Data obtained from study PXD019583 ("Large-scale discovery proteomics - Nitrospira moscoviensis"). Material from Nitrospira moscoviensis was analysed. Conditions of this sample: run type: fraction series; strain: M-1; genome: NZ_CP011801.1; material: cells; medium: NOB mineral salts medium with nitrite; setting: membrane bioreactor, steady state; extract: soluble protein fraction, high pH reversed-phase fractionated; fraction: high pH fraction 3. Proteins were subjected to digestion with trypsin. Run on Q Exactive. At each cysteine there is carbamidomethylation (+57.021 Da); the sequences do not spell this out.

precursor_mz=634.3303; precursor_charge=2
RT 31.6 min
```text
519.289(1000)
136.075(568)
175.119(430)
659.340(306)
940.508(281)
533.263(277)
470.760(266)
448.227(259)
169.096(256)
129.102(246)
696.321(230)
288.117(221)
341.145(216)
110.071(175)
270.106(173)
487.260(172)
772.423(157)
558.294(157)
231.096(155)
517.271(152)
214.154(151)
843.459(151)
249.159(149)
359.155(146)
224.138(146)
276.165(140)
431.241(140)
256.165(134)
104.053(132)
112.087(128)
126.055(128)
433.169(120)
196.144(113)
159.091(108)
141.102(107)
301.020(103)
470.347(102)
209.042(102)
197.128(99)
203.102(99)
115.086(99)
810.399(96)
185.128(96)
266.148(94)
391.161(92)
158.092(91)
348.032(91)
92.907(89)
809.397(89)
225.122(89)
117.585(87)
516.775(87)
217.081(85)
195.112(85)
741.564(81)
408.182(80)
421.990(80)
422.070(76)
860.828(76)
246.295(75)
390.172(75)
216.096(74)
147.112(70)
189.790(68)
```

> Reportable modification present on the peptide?
Negative.

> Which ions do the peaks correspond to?
175.119	y_1
487.260	y_5
558.294	y_6
659.340	y_7
772.423	y_8
843.459	y_9
940.508	y_10
470.760	y_10++
519.289	y_11++
231.096	b_2
158.092	y_1-NH3
203.102	a_2
216.096	SGA internal
266.148	PPA internal
112.087	imm R-NH3

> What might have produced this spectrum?
TEPPAITAPSGAR
Probability correct: 99%
Other possibilities: none in contention